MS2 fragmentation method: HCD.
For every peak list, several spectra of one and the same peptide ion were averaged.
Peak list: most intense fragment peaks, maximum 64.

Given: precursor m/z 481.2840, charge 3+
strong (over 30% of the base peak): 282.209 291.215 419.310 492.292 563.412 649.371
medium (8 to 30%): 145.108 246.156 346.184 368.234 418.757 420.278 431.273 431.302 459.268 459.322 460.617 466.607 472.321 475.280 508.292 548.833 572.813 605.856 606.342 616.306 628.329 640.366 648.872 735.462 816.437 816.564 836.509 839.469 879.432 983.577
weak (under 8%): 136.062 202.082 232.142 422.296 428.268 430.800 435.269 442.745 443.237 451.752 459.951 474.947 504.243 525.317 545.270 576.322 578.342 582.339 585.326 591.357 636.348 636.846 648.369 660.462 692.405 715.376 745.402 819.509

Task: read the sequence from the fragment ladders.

The precursor ion (m/z 481.2840, charge 3+) has a neutral mass of 1440.830 Da.

y ions, from the C-terminus, starting at water plus a proton (19.018):
y1 291.215: +272.197 = K(+144.10)
y2 563.412: +272.197 = K(+144.10)
y4 735.462: +172.050 = a gap (could be D + G, in either order)
y5 836.509: +101.047 = T
y6 983.577: +147.068 = F
Last y ion to whole peptide (MH+): 458.26 = residues not identified by this step

The b-ion series, read from the N-terminus, with a start of 1.007 (one proton):
b1 232.142: +231.135 = S with the terminal +144.10
b2 346.184: +114.042 = N
b3 459.268: +113.084 = L/I
b4 606.342: +147.074 = F
b? 879.432: +273.090 = residues not identified by this step
Spacing between the final b ion and MH+ minus water: 544.39 = a mass that would fit K(+144.10) + K(+144.10)

These singly charged ions give only part of the sequence: (itraq4)-SNLFT(172.050 Da)K(itraq4)K(itraq4). Read L as L or I.

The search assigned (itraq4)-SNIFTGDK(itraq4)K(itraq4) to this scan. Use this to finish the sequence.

The gap of 172.050 is GD, calculated 172.048.
Peptide mass: 1440.830 Da (calculated).

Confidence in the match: 99%
Fragment assignments: 145.108: cleaved tag; 232.142: b1; 282.209: y2 2+; 291.215: y1; 346.184: b2; 368.234: y4 2+; 418.757: y5 2+; 431.273: a3; 459.268: b3; 475.280: precursor-H2O 3+; 492.292: y6 2+; 548.833: y7 2+; 563.412: y2; 576.322: b8 2+; 578.342: a4; 605.856: y8 2+; 606.342: b4; 735.462: y4; 836.509: y5; 879.432: b7; 983.577: y6